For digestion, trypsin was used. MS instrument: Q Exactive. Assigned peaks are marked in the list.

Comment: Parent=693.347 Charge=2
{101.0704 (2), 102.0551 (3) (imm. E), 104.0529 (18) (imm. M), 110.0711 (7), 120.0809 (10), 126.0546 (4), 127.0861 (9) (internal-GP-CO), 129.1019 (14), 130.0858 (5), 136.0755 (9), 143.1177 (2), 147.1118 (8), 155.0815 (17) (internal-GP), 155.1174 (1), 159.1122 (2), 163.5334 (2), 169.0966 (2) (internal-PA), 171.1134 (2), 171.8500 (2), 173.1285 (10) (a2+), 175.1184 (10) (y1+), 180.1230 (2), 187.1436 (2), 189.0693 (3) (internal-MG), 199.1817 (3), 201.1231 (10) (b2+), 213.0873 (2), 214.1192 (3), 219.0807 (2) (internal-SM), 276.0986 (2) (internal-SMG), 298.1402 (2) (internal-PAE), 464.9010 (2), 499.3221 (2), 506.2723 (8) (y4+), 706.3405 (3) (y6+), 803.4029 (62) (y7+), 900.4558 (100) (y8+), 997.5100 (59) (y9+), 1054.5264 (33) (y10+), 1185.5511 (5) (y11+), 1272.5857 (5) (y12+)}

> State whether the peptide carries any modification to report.
No, there is none to report.

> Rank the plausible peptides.
1) ISMGPPPAESMLR | almost certain, 99%

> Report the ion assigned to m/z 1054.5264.
The signal at m/z 1054.5264 is annotated y10+: the last 10 residues (GPPPAESMLR), charge 1+.

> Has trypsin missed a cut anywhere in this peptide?
Missed sites: 0.

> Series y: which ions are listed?
y1, y4, y6, y7, y8, y9, y10, y11 and y12.